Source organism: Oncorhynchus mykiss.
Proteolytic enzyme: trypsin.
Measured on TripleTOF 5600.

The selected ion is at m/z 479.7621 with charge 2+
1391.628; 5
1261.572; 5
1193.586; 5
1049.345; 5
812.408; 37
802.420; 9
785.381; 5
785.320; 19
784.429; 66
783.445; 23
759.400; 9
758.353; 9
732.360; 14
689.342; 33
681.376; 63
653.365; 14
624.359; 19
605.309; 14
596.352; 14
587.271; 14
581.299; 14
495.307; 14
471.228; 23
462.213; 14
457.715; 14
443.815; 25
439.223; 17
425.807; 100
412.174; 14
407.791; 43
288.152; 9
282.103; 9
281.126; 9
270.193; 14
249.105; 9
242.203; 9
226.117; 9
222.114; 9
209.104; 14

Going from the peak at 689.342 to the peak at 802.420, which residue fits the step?
gap=113.078; residue=leucine or isoleucine (L/I); residue mass=113.084

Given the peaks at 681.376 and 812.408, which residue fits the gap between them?
They sit 131.032 apart, and that matches methionine (M) (residue mass 131.040).

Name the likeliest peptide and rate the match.
RIPQEGMK
Conf.: secure, 99%
Other possibilities: none found

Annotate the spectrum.
242.203 is a2, 270.193 is b2, 495.307 is b4, 596.352 is a5, 624.359 is b5, 681.376 is b6, 689.342 is y6, 785.381 is y7-17, 802.420 is y7, 812.408 is b7

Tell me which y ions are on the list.
y6 and y7.

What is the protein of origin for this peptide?
D-isomer specific 2-hydroxyacid dehydrogenase catalytic domain-containing protein (GSONMT00024569001, A0A060WZF7), residues 8 to 15 (shared; other genes: 2).